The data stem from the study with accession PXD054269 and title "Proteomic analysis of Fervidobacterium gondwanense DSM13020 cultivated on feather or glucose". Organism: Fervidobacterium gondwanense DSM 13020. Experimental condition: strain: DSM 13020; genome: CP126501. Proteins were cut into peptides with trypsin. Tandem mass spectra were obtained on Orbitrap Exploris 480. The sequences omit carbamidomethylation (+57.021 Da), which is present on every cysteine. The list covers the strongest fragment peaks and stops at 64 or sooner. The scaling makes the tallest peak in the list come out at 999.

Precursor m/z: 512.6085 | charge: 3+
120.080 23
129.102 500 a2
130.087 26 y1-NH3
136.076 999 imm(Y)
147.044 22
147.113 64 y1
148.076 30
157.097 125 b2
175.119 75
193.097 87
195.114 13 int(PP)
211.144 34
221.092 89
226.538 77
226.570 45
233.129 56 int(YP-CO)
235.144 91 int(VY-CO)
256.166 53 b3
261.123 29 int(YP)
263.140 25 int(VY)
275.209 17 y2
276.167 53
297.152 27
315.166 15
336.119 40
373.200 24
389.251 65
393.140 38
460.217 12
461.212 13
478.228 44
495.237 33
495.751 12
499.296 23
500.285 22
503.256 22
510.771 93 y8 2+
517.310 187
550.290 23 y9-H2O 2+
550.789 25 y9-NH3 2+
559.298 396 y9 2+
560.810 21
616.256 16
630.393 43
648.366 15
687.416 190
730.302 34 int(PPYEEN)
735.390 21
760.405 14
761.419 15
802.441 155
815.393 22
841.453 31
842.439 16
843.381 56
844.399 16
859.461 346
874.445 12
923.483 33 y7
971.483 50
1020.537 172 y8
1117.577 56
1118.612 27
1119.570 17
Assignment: GVVYPPYEENLKK, probability 0.98
Chemical formula: C72H110N16O21; Theoretical neutral mass: 1534.8031 Da; Error: +0.3 ppm; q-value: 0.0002; Source protein: Methylthioribose-1-phosphate isomerase (mtnA, A0A1M7RUE6); Protein positions: 332-344; Measured neutral mass: 1534.804 Da; Stretches of unproven order: G1-V2, Y7-L11
Another precursor seems to contribute: YGDGIQLTR, charge 2, m/z 511.77; its peaks: y1 175.119; b2 221.092; y2 276.167; b3 336.119; y3 389.251; b4 393.140; y4 517.310; y5 630.393; y6 687.416; y7 802.441; y8 859.461